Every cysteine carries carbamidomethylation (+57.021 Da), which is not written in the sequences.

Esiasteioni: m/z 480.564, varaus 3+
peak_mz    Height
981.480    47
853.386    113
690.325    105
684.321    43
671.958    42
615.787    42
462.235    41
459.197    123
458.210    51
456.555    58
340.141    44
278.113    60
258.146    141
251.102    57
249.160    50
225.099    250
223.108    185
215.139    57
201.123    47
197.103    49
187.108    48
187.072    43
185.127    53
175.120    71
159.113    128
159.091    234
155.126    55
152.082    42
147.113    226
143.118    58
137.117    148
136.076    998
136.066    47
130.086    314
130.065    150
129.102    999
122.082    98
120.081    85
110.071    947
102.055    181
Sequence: HSYAKYNNWEK
Estimated confidence: 99%
PTMs: none; Calculated mass: 1438.6630 Da; Matched intensity: 78%; Protein: Mast cell carboxypeptidase A (CPA3, P15088); Protein positions: 114-124
Fragment annotation: 147.113: y1, 462.235: y3, 690.325: y5, 853.386: y6, 981.480: y7, 225.099: b2, 459.197: b4, 129.102: y1-H2O, 130.086: y1-NH3, 258.146: y2-H2O, 223.108: y3-NH3++, 197.103: a2, 251.102: SY internal, 278.113: YN internal, 102.055: Imm-E, 110.071: Imm-H, 136.076: Imm-Y, 159.091: Imm-W

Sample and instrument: The sample was prepared from Homo sapiens. Sample conditions: material: breast tumour tissue (FFPE) spiked with super-SILAC mix. The digest was prepared with trypsin. Fragmentation by HCD.